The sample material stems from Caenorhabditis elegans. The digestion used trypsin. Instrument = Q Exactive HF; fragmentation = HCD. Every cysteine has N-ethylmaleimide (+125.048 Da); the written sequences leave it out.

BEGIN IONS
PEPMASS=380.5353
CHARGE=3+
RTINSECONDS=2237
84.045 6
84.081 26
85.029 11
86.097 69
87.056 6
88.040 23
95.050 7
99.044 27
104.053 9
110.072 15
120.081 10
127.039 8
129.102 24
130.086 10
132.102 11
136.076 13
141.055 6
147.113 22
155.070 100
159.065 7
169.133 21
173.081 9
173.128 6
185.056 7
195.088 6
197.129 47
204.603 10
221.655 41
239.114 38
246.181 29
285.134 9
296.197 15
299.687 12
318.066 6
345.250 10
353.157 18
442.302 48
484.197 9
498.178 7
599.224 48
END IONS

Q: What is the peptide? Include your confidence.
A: THNMDVPVVK
Estimated confidence: very high
Competing matches: n/a

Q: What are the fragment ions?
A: y1 = 147.113; y2 = 246.181; y3 = 345.250; y3²⁺ = 173.128; y4 = 442.302; y4²⁺ = 221.655; b2 = 239.114; b3 = 353.157; b4 = 484.197; b5 = 599.224; y1-H2O = 129.102; y1-NH3 = 130.086; int VPV = 296.197; int HNMD = 498.178; immonium K-NH3 = 84.081; immonium N = 87.056; immonium D = 88.040; immonium M = 104.053; immonium H = 110.072

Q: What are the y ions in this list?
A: y1, y2, y3 and y4.